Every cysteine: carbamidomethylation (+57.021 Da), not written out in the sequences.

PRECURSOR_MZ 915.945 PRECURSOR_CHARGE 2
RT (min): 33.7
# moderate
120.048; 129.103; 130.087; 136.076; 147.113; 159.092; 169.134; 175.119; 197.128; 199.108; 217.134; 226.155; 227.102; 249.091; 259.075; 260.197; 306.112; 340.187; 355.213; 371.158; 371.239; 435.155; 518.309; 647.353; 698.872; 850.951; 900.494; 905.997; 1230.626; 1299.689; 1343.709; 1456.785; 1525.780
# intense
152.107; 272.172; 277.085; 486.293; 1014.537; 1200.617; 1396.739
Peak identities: 159.092 W immonium; 169.134 internal-PV-CO; 175.119 y(1); 197.128 internal-PV; 199.108 internal-EP-CO; 227.102 internal-EP; 249.091 internal-M(ox)E-CO; 259.075 internal-M(ox)E-H2O; 272.172 y(2); 277.085 internal-M(ox)E; 306.112 b(3); 371.158 b(4)-CH4SO; 371.239 y(3); 435.155 b(4); 518.309 y(4); 647.353 y(5); 698.872 y(11)(2+); 900.494 y(7); 1014.537 y(8); 1200.617 y(9); 1299.689 y(10); 1396.739 y(11); 1525.780 y(12)
Suggested sequence: SAM(ox)EPVWNGK(cr)EFVPR
Match confidence: 99%
Alternative assignments: none
Modifications: oxidation on M3 and crotonylation on K10
Chemical formula: C83H123N21O24S
Monoisotopic mass: 1829.8771 Da
Matched intensity: 63%
Bond coverage: 11 of 14
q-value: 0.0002

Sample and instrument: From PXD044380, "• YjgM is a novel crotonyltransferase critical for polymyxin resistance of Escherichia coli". The sample derives from Escherichia coli. Conditions of this sample: material: whole-cell protein; genotype: wild type; extract: crotonyl-lysine peptide enrichment. The sample was digested using trypsin. Mass spectrometer Q Exactive, fragmentation HCD.